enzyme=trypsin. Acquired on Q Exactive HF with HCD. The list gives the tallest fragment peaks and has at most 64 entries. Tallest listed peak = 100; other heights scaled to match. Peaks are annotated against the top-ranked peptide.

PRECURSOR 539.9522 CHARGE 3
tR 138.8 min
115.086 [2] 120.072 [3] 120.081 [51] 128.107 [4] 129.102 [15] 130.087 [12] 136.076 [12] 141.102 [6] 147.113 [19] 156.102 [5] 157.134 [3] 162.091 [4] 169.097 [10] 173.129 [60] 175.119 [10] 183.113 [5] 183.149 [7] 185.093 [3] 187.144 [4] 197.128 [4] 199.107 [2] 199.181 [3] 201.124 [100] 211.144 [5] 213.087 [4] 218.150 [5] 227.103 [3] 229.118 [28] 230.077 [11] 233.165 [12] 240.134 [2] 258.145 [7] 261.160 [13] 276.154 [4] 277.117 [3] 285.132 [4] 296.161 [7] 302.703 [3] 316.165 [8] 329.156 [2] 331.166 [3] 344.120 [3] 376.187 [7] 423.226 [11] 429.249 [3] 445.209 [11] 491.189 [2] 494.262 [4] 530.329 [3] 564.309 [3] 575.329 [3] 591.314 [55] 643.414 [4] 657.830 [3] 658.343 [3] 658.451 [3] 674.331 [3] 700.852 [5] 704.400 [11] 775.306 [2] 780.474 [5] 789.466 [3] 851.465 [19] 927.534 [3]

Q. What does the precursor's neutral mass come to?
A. Mass (neutral) 1616.835 Da, computed as (m/z − 1.00728) × 3.

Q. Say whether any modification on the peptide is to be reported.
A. None.

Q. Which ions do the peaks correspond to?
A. y1 = 147.113, y2 = 218.150, y5 = 530.329, y6 = 643.414, y7 = 780.474, y8 = 927.534, b2 = 201.124, b12 2+ = 700.852, y1-H2O = 129.102, y1-NH3 = 130.087, b2-H2O = 183.113, a2 = 173.129, internal ND = 230.077, internal FH = 285.132, internal NDN = 344.120, internal NDNF = 491.189, imm F = 120.081

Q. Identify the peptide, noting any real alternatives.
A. SLNDNFFHIIQAAK
How sure: 99%
Probably co-isolated: DIFLPAFEK [z=2] - b2 = 229.118, y2 = 276.154, b3 = 376.187, y3 = 423.226, y4 = 494.262, y5 = 591.314, y6 = 704.400, y7 = 851.465